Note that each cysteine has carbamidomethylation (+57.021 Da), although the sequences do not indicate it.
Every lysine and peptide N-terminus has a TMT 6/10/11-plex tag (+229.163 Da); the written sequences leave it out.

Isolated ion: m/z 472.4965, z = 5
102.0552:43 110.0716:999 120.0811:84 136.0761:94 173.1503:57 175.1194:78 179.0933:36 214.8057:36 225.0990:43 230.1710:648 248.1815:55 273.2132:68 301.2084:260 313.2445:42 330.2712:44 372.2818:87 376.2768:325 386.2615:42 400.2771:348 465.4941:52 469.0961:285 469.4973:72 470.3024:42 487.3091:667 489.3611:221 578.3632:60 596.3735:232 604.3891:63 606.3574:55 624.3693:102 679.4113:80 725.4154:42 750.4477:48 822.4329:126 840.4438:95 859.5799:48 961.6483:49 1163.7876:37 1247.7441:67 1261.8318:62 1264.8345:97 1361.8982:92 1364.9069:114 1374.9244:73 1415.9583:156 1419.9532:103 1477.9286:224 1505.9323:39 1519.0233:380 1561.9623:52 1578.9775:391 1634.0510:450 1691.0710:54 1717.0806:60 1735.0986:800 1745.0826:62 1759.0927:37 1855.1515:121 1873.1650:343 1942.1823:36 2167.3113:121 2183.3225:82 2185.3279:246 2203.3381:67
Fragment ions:
376.2768,y1 +K
489.3611,y2 +L
604.3891,y3 +D
961.6483,y4 +K
1419.9532,y6 +TK
1519.0233,y7 +V
1634.0510,y8 +D
1735.0986,y9 +T
301.2084,b1 +A
400.2771,b2 +V
487.3091,b3 +S
624.3693,b4 +H
725.4154,b5 +T
840.4438,b6 +D
1717.0806,y9-H2O
606.3574,b4-H2O
822.4329,b6-H2O
273.2132,a1
372.2818,a2
596.3735,a4
469.0961,prec-NH3^5
225.0990,int. SH
110.0716,immonium H
230.1710,cleaved tag
Candidates:
1. AVSHTDVTKKDLK	99%
Bonds covered: 11 of 12
Taxon: Homo sapiens
Neutral mass: 2357.446 Da
Order not shown by the fragments: T8-K9

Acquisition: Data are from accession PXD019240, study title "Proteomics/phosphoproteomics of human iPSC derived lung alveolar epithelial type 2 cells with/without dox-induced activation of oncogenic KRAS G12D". Sample organism: Homo sapiens. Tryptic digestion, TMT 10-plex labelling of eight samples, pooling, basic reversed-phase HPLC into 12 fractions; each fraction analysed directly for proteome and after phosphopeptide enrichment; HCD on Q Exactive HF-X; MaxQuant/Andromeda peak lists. The proteins had been digested by trypsin. Analysis was carried out on Q Exactive HF-X. The software merged each recognised isotope cluster into one peak at charge 1.